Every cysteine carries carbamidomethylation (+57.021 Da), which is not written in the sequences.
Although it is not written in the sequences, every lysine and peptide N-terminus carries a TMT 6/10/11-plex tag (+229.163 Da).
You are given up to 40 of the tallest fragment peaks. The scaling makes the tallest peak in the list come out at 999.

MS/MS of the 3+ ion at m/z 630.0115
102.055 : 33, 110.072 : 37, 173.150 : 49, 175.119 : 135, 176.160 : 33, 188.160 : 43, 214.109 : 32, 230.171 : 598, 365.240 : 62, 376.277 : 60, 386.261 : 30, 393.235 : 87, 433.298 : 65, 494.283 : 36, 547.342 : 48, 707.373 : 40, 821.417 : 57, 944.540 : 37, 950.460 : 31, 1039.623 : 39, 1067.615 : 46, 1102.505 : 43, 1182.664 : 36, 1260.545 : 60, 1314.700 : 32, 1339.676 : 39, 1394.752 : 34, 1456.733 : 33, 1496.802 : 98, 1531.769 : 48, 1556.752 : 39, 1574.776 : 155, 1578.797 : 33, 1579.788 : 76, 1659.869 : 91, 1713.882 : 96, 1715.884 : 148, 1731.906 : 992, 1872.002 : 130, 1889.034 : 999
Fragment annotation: 376.277 (y_1), 433.298 (y_2), 547.342 (y_3), 707.373 (y_4), 821.417 (y_5), 950.460 (y_6), 1394.752 (y_8), 393.235 (b_1), 494.283 (b_2), 1067.615 (b_5), 365.240 (a_1), 1039.623 (a_5), 102.055 (imm(E)), 230.171 (whole tag)
Interpretation: YTSKENCNGK 0.90
Mods: only the fixed ones; Theoretical neutral mass: 1887.0129 Da; Precursor mass error: -0.1 ppm; Bond coverage: 8 of 9; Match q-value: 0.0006; Protein match: Large ribosomal subunit protein uL3m (MRPL3, P09001); Taxon: Homo sapiens; Order not shown by the fragments: S3-K4

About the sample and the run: The sample originates from Homo sapiens. The sample: strain: iPSC line with NKX2-1 GFP and SFTPC tdTomato reporters; material: iPSC-derived alveolar epithelial type 2 cells; genotype: doxycycline-inducible KRAS G12D in AAVS1; extract: whole proteome; tmt mix: doxycycline vs vehicle. For digestion, trypsin was used. Which instrument? Q Exactive HF-X. Peaks come from MaxQuant's processed lists, in which most multiply charged fragments are given as 1+.